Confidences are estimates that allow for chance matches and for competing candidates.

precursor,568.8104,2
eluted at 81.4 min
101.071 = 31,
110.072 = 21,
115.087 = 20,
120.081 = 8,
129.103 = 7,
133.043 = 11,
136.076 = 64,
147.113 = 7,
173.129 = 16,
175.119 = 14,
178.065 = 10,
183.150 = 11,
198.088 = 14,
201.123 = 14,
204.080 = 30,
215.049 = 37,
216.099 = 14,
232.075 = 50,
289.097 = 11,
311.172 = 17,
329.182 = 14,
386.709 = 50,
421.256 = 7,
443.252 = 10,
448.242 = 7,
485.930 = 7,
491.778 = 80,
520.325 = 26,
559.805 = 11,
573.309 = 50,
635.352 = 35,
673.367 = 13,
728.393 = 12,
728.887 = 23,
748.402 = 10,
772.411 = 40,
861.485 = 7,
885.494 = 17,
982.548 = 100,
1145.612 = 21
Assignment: QFLTQLMQK
Conf.: medium, 75%
Runners-up: KM[Oxidation]ISLC[Carbamidomethyl]LQK - very low, 10%
Peak annotations, taking the likeliest candidate: 101.071 (a1) | 559.805 (prec-H2O^2) | 748.402 (y6) | 120.081 (imm F) | 129.103 (y1-H2O) | 147.113 (y1) | 861.485 (y7)

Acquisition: The analysed material came from Mus musculus. Sample conditions: genotype: wild type; health: healthy. Enzyme: trypsin. Acquisition: HCD on Q Exactive HF-X.